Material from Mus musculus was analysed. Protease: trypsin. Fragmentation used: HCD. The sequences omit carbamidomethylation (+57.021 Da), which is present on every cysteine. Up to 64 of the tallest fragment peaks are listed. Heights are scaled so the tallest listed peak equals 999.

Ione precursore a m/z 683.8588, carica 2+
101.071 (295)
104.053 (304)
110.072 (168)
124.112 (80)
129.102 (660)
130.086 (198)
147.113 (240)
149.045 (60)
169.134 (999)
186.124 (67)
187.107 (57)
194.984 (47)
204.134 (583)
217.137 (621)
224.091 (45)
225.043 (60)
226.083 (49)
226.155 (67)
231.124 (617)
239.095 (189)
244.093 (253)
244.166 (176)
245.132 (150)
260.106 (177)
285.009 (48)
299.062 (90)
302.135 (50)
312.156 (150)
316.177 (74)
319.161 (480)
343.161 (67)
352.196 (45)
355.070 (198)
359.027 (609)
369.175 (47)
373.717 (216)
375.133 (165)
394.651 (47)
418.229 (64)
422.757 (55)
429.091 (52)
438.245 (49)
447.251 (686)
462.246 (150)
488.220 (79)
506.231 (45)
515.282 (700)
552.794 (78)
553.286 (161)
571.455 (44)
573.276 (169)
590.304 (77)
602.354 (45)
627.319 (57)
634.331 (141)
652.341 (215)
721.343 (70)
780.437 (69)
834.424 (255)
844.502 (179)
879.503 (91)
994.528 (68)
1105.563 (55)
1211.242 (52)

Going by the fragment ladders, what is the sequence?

The precursor's neutral mass is 1365.703 Da, given m/z 683.8588 and charge 2+.

We read the y series from the C-terminus, starting from water plus a proton (19.018):
y1 147.113: +128.095 = K
y2 204.134: +57.021 = G
y3 319.161: +115.027 = D
y4 418.229: +99.068 = V
y5 515.282: +97.053 = P
y6 652.341: +137.059 = H
y7 780.437: +128.096 = K
y8 879.503: +99.066 = V
y9 994.528: +115.025 = D
Last y -> MH+ (whole peptide): 372.18 = a gap (residues unknown)

The b ladder begins at 1.007 (a proton) and is read from the N-terminus:
b2 245.132: +244.125 = a gap, perhaps F + P, or L/I + M
b4 488.220: +243.088 = a gap, perhaps D + Q, or E + N, or G + W

From b 245.132, y 994.528 and the neutral mass: 128.06 = Q

So far the sequence reads [244.125]QDVKHPVDGK, with masses in place of the unread parts.

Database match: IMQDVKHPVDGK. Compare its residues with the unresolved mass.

The gap of 244.125 is IM, calculated 244.125.
Peptide mass: 1365.707 Da (calculated).

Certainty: firm
Peak assignments: imm(Q) (101.071), imm(M) (104.053), imm(H) (110.072), y1-H2O (129.102), y1-NH3 (130.086), y1 (147.113), y2-H2O (186.124), y2-NH3 (187.107), y2 (204.134), a2 (217.137), int(QD) (244.093), b2 (245.132), int(MQ) (260.106), y3-NH3 (302.135), int(PVD) (312.156), y3 (319.161), int(QDV) (343.161), int(PVDG) (369.175), int(MQD) (375.133), y4 (418.229), b4 (488.220), y5 (515.282), y10-H2O^2+ (552.794), y10-NH3^2+ (553.286), y11^2+ (627.319), y6-H2O (634.331), y6 (652.341), y7 (780.437), b7-H2O (834.424), y8 (879.503), y9 (994.528), y10-NH3 (1105.563)